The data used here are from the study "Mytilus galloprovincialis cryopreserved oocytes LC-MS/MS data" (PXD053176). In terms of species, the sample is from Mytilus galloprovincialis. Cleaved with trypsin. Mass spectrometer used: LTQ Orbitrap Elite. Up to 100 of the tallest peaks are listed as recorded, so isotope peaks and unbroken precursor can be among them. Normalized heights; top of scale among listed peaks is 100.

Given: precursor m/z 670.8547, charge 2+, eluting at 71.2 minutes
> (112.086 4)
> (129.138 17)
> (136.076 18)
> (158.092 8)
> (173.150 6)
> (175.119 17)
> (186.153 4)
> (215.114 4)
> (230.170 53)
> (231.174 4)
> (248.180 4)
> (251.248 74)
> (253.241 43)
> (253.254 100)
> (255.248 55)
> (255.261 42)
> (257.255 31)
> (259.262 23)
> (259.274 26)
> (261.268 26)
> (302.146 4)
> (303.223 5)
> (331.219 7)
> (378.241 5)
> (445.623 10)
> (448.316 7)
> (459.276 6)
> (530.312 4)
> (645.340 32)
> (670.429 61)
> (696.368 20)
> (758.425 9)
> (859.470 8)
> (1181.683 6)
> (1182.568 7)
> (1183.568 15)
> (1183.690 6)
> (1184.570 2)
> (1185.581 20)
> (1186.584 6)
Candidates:
1) (tmt)-TQADLTYSGR 99%
PTMs: a TMT 6/10/11-plex tag on the N-terminus | Elemental formula: C54[13C]4H94N15[15N]O20 | Calculated monoisotopic mass: 1339.6935 Da | Explained intensity: 27% | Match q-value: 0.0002 | Residues whose order the peaks leave open: Y7-G9
Peak identities: y1 at 175.119, y6 at 696.368, b1 at 331.219, b2 at 459.276, b3 at 530.312, b4 at 645.340, b5 at 758.425, b6 at 859.470, y1-NH3 at 158.092, y2-NH3 at 215.114, y3-NH3 at 302.146, a1 at 303.223, imm. R-NH3 at 112.086, imm. Y at 136.076, tag ion at 230.170, tag reporter at 129.138, tag ion isotope at 231.174